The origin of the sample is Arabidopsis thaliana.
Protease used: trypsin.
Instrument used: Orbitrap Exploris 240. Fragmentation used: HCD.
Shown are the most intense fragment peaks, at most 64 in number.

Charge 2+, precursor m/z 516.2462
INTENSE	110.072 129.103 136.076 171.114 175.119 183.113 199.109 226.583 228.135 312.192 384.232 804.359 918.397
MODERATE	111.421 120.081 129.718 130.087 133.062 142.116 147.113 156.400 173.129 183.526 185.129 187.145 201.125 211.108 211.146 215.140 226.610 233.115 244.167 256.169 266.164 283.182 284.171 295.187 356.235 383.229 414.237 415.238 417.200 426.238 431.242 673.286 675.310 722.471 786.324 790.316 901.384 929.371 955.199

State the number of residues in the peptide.
It contains 8 residues.

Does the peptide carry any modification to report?
Modifications to report: none.

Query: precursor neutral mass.
Subtract 1.00728 from the m/z and multiply the result by 2: 1030.478 Da.

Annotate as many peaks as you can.
y_1 = 147.11 | y_2 = 284.17 | y_3 = 431.24 | y_5 = 675.31 | y_6 = 804.36 | y_7 = 918.40 | b_2 = 228.14 | y_1-H2O = 129.10 | y_1-NH3 = 130.09 | y_2-H2O = 266.16 | b_2-NH3 = 211.11 | imm. H = 110.07 | imm. F = 120.08

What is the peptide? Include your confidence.
INEDEFHK [very high]

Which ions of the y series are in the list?
y1, y2, y3, y5, y6 and y7.

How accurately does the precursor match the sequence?
+5.7 ppm, based on a calculated m/z of 516.2433.